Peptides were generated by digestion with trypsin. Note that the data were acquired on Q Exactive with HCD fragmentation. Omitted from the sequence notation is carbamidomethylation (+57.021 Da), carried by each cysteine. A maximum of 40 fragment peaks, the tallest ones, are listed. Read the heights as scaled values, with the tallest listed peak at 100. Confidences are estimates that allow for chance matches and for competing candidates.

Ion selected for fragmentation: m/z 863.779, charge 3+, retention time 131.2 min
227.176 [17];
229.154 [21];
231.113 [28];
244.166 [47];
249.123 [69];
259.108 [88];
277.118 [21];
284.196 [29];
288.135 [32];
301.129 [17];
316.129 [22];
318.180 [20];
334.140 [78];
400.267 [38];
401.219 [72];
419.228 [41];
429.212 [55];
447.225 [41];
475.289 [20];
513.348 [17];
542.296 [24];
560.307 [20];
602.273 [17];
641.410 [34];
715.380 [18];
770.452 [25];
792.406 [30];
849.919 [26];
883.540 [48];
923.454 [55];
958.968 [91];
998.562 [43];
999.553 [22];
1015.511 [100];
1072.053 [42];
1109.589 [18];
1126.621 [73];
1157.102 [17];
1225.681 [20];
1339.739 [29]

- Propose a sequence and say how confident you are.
  EFGLILAFDDENVQDLEQLRPK (99%)

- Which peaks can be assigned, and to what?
  y2 (244.166); y3 (400.267); y4 (513.348); y5 (641.410); y6 (770.452); y7 (883.540); y8 (998.562); y9 (1126.621); y10 (1225.681); y11 (1339.739); y13++ (792.406); y14++ (849.919); y15++ (923.454); y16++ (958.968); y17++ (1015.511); y18++ (1072.053); y20++ (1157.102); b2 (277.118); b3 (334.140); b4 (447.225); b5 (560.307); y9-NH3 (1109.589); b2-H2O (259.108); b3-H2O (316.129); b4-H2O (429.212); b5-H2O (542.296); a2 (249.123); a4 (419.228); internal-LI (227.176); internal-GLI (284.196); internal-FGL (318.180)

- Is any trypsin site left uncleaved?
  There are none.

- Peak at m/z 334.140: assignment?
  The peak at m/z 334.140 is the ion b3, which here means the first 3 residues (EFG), charge 1+.

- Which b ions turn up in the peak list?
  b2, b3, b4 and b5.